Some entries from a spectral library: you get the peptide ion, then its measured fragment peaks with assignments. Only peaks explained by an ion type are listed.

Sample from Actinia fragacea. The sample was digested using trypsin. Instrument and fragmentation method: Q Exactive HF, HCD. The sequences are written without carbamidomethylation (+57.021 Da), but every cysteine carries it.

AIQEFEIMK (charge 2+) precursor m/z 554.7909
m/z:101.072 y:0.192 assignment:immonium Q
m/z:102.056 y:0.049 assignment:immonium E
m/z:104.053 y:0.036 assignment:immonium M
m/z:120.081 y:0.149 assignment:immonium F
m/z:129.103 y:0.113 assignment:y1-H2O
m/z:130.087 y:0.072 assignment:y1-NH3
m/z:147.113 y:0.182 assignment:y1
m/z:157.134 y:1.000 assignment:a2
m/z:185.129 y:0.187 assignment:b2
m/z:225.124 y:0.020 assignment:internal EI-H2O
m/z:230.114 y:0.038 assignment:internal QE-CO
m/z:240.098 y:0.037 assignment:internal QE-H2O
m/z:242.150 y:0.027 assignment:internal IQ
m/z:243.134 y:0.022 assignment:internal EI
m/z:249.124 y:0.026 assignment:internal EF-CO
m/z:258.109 y:0.080 assignment:internal QE
m/z:259.109 y:0.027 assignment:internal EF-H2O
m/z:260.143 y:0.016 assignment:y2-H2O
m/z:277.119 y:0.167 assignment:internal EF
m/z:278.154 y:0.213 assignment:y2
m/z:313.187 y:0.037 assignment:b3
m/z:334.178 y:0.016 assignment:y5(2+)
m/z:371.193 y:0.015 assignment:internal IQE
m/z:388.151 y:0.130 assignment:internal EFE-H2O
m/z:390.203 y:0.056 assignment:internal FEI
m/z:391.237 y:0.152 assignment:y3
m/z:405.177 y:0.035 assignment:internal QEF
m/z:406.160 y:0.084 assignment:internal EFE
m/z:453.723 y:0.168 assignment:y7-H2O(2+)
m/z:502.270 y:0.025 assignment:y4-H2O
m/z:519.244 y:0.030 assignment:internal EFEI
m/z:520.281 y:0.089 assignment:y4
m/z:534.220 y:0.094 assignment:internal QEFE
m/z:667.349 y:0.170 assignment:y5
m/z:778.376 y:0.023 assignment:y6-H2O
m/z:796.391 y:0.143 assignment:y6
m/z:906.439 y:0.060 assignment:y7-H2O
m/z:907.424 y:0.183 assignment:y7-NH3
m/z:924.449 y:0.163 assignment:y7
Confidence in the match: firm, 99%

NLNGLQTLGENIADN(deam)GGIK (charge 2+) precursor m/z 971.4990
m/z:129.102 y:0.124 assignment:y1-H2O
m/z:147.113 y:0.147 assignment:y1
m/z:172.072 y:0.091 assignment:internal NG
m/z:200.140 y:0.333 assignment:a2
m/z:228.134 y:0.440 assignment:b2
m/z:244.093 y:0.115 assignment:internal EN
m/z:285.156 y:0.213 assignment:internal LNG
m/z:374.240 y:0.415 assignment:y4
m/z:399.199 y:0.253 assignment:b4
m/z:484.287 y:0.109 assignment:a5
m/z:489.267 y:0.516 assignment:y5
m/z:495.257 y:0.130 assignment:b5-NH3
m/z:512.281 y:0.155 assignment:b5
m/z:604.292 y:0.136 assignment:y6
m/z:675.331 y:0.392 assignment:y7
m/z:788.411 y:0.134 assignment:y8
m/z:902.461 y:0.216 assignment:y9
m/z:1013.487 y:0.087 assignment:y10-H2O
m/z:1031.492 y:0.091 assignment:y10
m/z:1088.520 y:1.000 assignment:y11
m/z:1201.602 y:0.341 assignment:y12
m/z:1302.654 y:0.537 assignment:y13
m/z:1413.673 y:0.162 assignment:y14-NH3
m/z:1430.702 y:0.191 assignment:y14
m/z:1600.802 y:0.146 assignment:y16
Confidence in the match: firm, 99%

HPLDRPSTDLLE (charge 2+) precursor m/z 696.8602
m/z:102.056 y:0.057 assignment:immonium E
m/z:110.072 y:1.000 assignment:immonium H
m/z:130.050 y:0.033 assignment:y1-H2O
m/z:148.061 y:0.131 assignment:y1
m/z:235.119 y:0.330 assignment:b2
m/z:261.145 y:0.146 assignment:y2
m/z:330.193 y:0.106 assignment:b3-H2O
m/z:501.244 y:0.214 assignment:b9-H2O(2+)
m/z:510.249 y:0.236 assignment:b9(2+)
m/z:557.784 y:0.110 assignment:b10-H2O(2+)
m/z:566.790 y:0.223 assignment:b10(2+)
m/z:614.327 y:0.082 assignment:b11-H2O(2+)
m/z:623.334 y:0.118 assignment:b11(2+)
m/z:628.330 y:0.059 assignment:y11(2+)
m/z:687.854 y:0.688 assignment:prec-H2O(2+)
m/z:930.488 y:0.062 assignment:y8
m/z:1001.483 y:0.050 assignment:b9-H2O
m/z:1019.490 y:0.108 assignment:b9
m/z:1045.515 y:0.078 assignment:y9
m/z:1132.576 y:0.098 assignment:b10
m/z:1158.598 y:0.184 assignment:y10
m/z:1255.651 y:0.589 assignment:y11
Confidence in the match: firm, 99%

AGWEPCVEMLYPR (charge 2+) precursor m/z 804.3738
m/z:101.072 y:0.176 assignment:a2
m/z:102.056 y:0.101 assignment:immonium E
m/z:104.053 y:0.136 assignment:immonium M
m/z:136.076 y:0.391 assignment:immonium Y
m/z:159.092 y:0.922 assignment:immonium W
m/z:175.119 y:0.381 assignment:y1
m/z:272.173 y:0.115 assignment:y2
m/z:315.147 y:0.242 assignment:b3
m/z:435.235 y:0.132 assignment:y3
m/z:444.188 y:0.122 assignment:b4
m/z:582.781 y:0.181 assignment:y9(2+)
m/z:808.403 y:0.155 assignment:y6
m/z:907.476 y:0.100 assignment:y7
m/z:1164.553 y:1.000 assignment:y9
m/z:1276.580 y:0.100 assignment:y10-NH3
m/z:1293.592 y:0.088 assignment:y10
Confidence in the match: firm, 99%

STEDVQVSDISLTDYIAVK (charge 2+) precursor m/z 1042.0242
m/z:101.071 y:0.070 assignment:immonium Q
m/z:129.102 y:0.105 assignment:y1-H2O
m/z:130.087 y:0.087 assignment:y1-NH3
m/z:136.076 y:0.143 assignment:immonium Y
m/z:147.113 y:0.164 assignment:y1
m/z:171.077 y:0.153 assignment:b2-H2O
m/z:187.108 y:0.116 assignment:internal VS
m/z:189.087 y:0.256 assignment:b2
m/z:200.139 y:0.091 assignment:internal VQ-CO
m/z:215.103 y:0.119 assignment:internal DV
m/z:215.139 y:0.079 assignment:internal LT
m/z:228.135 y:0.280 assignment:internal VQ
m/z:231.098 y:0.070 assignment:internal TE
m/z:245.077 y:0.160 assignment:internal ED
m/z:246.181 y:0.094 assignment:y2
m/z:300.119 y:0.140 assignment:b3-H2O
m/z:317.219 y:0.258 assignment:y3
m/z:318.129 y:0.070 assignment:b3
m/z:343.161 y:0.154 assignment:internal DVQ
m/z:344.146 y:0.109 assignment:internal EDV
m/z:346.124 y:0.138 assignment:internal TED
m/z:415.146 y:0.220 assignment:b4-H2O
m/z:417.197 y:0.085 assignment:internal SLTD
m/z:430.193 y:0.073 assignment:internal QVSD
m/z:430.302 y:0.143 assignment:y4
m/z:433.157 y:0.749 assignment:b4
m/z:504.230 y:0.312 assignment:a5
m/z:514.215 y:0.238 assignment:b5-H2O
m/z:532.224 y:0.464 assignment:b5
m/z:593.365 y:0.246 assignment:y5
m/z:642.276 y:0.176 assignment:b6-H2O
m/z:660.283 y:0.274 assignment:b6
m/z:708.388 y:0.122 assignment:y6
m/z:759.350 y:0.218 assignment:b7
m/z:809.442 y:0.167 assignment:y7
m/z:922.524 y:0.155 assignment:y8
m/z:1009.559 y:0.452 assignment:y9
m/z:1122.642 y:0.285 assignment:y10
m/z:1237.671 y:0.242 assignment:y11
m/z:1324.698 y:1.000 assignment:y12
m/z:1423.767 y:0.589 assignment:y13
m/z:1534.788 y:0.143 assignment:y14-NH3
m/z:1551.825 y:0.312 assignment:y14
Confidence in the match: firm, 99%